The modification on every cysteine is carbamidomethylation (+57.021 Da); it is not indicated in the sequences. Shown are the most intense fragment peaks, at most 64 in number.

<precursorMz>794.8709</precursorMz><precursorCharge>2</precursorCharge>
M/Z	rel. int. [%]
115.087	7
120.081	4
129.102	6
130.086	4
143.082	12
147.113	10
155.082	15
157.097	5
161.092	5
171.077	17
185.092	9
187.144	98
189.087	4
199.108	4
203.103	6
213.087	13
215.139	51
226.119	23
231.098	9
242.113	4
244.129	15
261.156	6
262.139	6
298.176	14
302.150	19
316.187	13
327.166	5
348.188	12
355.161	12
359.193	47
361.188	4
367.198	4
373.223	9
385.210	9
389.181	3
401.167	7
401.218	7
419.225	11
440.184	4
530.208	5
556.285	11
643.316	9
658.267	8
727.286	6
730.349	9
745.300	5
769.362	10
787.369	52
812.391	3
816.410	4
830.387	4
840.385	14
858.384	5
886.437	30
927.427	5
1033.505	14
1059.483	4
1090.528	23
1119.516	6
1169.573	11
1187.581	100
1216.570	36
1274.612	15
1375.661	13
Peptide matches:
- AATEPSTDEQSIPDK	0.99
Formula: C65H105N17O29
Error: +0.5 ppm
Explained intensity: 20%
Backbone bonds with an ion: 8 of 14
Taxon: Spodoptera frugiperda
Order taken from the database: S6-D8, E9-I12
Fragment annotation:
a2	115.087
y1-18	129.102
y1-17	130.086
b2	143.082
y1	147.113
b3-18	226.119
b3	244.129
y2	262.139
b4-18	355.161
y3	359.193
y7	816.410
y10	1119.516
y11	1216.570

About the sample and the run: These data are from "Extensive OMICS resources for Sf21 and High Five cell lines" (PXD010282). The study covers Spodoptera frugiperda and Trichoplusia ni. Sample conditions: strain: Sf21; material: cells; extract: tryptic peptides, high pH reversed-phase prefractionated; method: MaxQuant Andromeda peak list, HCD FTMS. Proteins were digested with trypsin. Fragment peaks have been charge-reduced to 1+ wherever their charge could be determined.